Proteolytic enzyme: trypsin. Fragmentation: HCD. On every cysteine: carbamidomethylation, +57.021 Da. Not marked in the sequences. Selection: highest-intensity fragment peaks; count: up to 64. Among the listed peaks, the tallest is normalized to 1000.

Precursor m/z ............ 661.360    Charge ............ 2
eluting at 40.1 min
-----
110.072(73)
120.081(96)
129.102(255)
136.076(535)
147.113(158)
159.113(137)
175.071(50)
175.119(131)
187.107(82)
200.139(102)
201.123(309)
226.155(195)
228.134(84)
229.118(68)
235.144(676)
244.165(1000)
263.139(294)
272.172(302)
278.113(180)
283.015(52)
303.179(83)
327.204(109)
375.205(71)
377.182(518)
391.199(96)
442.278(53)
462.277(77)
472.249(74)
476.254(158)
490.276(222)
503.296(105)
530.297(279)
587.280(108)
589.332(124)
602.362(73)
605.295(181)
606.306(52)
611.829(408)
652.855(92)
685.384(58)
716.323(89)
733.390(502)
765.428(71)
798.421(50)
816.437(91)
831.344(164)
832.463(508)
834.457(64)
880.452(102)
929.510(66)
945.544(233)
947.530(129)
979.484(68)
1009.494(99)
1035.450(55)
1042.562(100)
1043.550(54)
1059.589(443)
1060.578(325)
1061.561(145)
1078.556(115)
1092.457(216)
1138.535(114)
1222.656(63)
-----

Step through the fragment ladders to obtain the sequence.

Precursor record: m/z 661.360 | charge 2+ | neutral mass 1320.705 Da.

With water plus a proton (19.018) as the starting point, the y ladder from the C-terminus reads:
y1 147.113: +128.095 = K
y2 244.165: +97.052 = P
y3 375.205: +131.040 = M
y4 476.254: +101.049 = T
y5 605.295: +129.041 = E
y6 733.390: +128.095 = K
y7 832.463: +99.073 = V
y8 945.544: +113.081 = L/I
y9 1059.589: +114.045 = N
y10 1222.656: +163.067 = Y
Remaining mass between the last y ion and MH+: 99.06 = V

b series | from N-terminus | start H+ (1.007):
b2 263.139: +262.132 = a gap that may be V + Y (this step gives no order)
b3 377.182: +114.043 = N
b5 589.332: +212.150 = a gap that may be L/I + V (this step gives no order)
b? 947.530: +358.198 = a gap, left open
b? 1078.556: +131.026 = M
Final b -> MH+ less water: 225.15 = a gap that may be K + P (this step gives no order)

Answer: the peptide is VYNLVKETMPK, with calculated mass 1320.711 Da. The masses do not tell L from I, so that choice is not read from the ladders.

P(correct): 99%
Ion assignments:
y1-H2O+: 129.102
imm Y: 136.076
y1+: 147.113
internal NL-CO: 200.139
y2-H2O+: 226.155
internal NL: 228.134
a2+: 235.144
y2+: 244.165
b2+: 263.139
internal YN: 278.113
internal NLV: 327.204
y3+: 375.205
b3+: 377.182
internal YNL: 391.199
y4+: 476.254
y9++: 530.297
y5-H2O+: 587.280
b5+: 589.332
y5+: 605.295
y10++: 611.829
precursor-NH3++: 652.855
y6+: 733.390
y7+: 832.463
b8-H2O+: 929.510
y8+: 945.544
b8+: 947.530
y9-NH3+: 1042.562
y9+: 1059.589
b9+: 1078.556
y10+: 1222.656